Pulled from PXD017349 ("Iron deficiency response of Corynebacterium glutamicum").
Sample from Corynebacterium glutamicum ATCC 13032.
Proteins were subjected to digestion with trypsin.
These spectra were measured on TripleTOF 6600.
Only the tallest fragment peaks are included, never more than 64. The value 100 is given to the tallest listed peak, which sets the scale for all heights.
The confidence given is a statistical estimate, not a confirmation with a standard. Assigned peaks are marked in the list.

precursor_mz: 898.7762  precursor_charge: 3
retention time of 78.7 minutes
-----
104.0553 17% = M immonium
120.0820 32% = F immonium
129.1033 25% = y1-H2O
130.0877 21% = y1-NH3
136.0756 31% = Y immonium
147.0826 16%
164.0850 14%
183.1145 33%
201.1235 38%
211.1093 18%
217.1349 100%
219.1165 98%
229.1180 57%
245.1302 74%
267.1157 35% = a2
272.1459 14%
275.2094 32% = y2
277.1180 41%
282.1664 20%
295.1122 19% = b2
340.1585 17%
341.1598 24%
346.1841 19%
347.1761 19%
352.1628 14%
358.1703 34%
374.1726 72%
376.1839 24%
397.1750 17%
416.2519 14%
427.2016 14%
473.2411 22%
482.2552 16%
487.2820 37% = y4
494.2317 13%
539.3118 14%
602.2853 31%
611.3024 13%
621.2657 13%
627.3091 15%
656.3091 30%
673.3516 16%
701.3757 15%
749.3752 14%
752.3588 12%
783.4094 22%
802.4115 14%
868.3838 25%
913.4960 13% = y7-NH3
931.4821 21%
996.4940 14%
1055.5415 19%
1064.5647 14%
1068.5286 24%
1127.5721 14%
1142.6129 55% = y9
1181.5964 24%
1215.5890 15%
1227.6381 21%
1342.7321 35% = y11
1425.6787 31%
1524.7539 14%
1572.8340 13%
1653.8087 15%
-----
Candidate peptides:
* YMPFEVEVEDISLPDRTWPDKK, toss-up
Precursor neutral mass: 2693.307 Da